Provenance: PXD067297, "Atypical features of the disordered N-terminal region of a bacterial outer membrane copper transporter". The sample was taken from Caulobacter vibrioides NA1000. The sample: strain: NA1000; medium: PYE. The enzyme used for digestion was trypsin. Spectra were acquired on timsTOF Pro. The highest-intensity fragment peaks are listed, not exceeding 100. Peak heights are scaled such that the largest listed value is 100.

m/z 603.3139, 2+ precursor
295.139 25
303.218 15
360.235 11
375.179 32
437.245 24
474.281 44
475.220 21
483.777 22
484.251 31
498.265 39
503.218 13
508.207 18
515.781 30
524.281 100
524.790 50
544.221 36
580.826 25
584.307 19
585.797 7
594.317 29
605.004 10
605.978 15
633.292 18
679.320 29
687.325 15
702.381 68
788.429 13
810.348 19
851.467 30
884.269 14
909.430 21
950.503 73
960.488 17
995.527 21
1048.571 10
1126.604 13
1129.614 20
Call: GTPTFEVNGKR, firm
PTMs: none; Formula: C52H84N16O17; Theoretical neutral mass: 1204.6200 Da; Cleavages seen: 7 of 10; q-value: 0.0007; Organism: Caulobacter vibrioides; Precursor neutral mass: 1204.613 Da; Order not shown by the fragments: G1-T2, T4-F5, K10-R11
Annotated peaks: y2 = 303.218; y3 = 360.235; y4 = 474.281; int. PTFE = 475.220; y9++ = 524.281; p-H2O++ = 594.317; b6 = 633.292; y6 = 702.381; y8 = 950.503